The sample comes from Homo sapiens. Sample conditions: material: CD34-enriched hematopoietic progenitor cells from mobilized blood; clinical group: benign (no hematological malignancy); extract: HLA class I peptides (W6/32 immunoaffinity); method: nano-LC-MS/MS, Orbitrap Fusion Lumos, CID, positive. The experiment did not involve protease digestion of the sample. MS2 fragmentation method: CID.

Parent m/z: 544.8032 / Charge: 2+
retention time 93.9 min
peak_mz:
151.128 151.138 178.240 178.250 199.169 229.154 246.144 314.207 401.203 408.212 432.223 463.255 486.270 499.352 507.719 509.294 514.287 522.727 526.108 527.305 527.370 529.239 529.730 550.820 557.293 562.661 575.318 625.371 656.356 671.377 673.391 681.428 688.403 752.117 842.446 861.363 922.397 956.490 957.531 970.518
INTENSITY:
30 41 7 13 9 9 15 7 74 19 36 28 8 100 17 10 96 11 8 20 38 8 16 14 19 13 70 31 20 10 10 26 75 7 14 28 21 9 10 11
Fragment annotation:
| m/z | ion |
|---|---|
| 401.203 | y4+ |
| 514.287 | y5+ |
| 314.207 | b3+ |
| 575.318 | b5+ |
| 688.403 | b6+ |
| 671.377 | b6-NH3+ |
First choice: SLLNFLPEGV (prob. 90%)
Modifications: none | Chemical formula: C51H81N11O15 | Theoretical neutral mass: 1087.5914 Da | Intensity explained: 33% | From protein: Terminal nucleotidyltransferase 5C (TENT5C, Q5VWP2) | Position in protein: 115-124 | Taxon: Homo sapiens | Measured neutral mass: 1087.592 Da